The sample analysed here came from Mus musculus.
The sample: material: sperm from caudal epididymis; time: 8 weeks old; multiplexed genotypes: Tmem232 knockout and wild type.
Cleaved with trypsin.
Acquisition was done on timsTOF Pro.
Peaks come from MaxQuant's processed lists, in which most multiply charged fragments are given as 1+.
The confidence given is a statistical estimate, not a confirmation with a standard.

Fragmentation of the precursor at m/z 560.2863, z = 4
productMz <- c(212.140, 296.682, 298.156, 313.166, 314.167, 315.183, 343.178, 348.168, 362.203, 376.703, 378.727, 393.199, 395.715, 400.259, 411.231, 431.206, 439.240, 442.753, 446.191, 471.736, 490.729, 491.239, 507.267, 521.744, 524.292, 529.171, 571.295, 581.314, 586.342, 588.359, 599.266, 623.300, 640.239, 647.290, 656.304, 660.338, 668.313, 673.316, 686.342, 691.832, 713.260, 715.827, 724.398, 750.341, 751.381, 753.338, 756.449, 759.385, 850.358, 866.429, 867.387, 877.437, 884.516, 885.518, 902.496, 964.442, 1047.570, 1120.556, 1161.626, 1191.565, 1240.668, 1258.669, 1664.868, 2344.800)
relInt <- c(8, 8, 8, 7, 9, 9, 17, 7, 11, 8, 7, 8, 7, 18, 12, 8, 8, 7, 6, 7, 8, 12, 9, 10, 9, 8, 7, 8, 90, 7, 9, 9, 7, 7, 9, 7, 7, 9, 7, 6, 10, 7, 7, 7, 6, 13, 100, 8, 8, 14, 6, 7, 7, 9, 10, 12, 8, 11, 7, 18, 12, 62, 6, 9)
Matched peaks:
mz,ion
400.259,y3
586.342,y4
756.449,y6
378.727,y6²⁺
884.516,y7
442.753,y7²⁺
1047.570,y8
524.292,y8²⁺
1161.626,y9
581.314,y9²⁺
1258.669,y10
315.183,b2
866.429,b7
490.729,b8²⁺
1191.565,b10
298.156,b2-NH3
751.381,b6-H2O
Shortlist:
#1 WKPPM[+15.9949]ID[-18.0106]NPNYQGIWKPR	50%
#2 WKPP[+15.9949]MID[-18.0106]NPNYQGIWKPR	20%
#3 WKP[+15.9949]PMID[-18.0106]NPNYQGIWKPR	20%
These differ only in where the modification sits.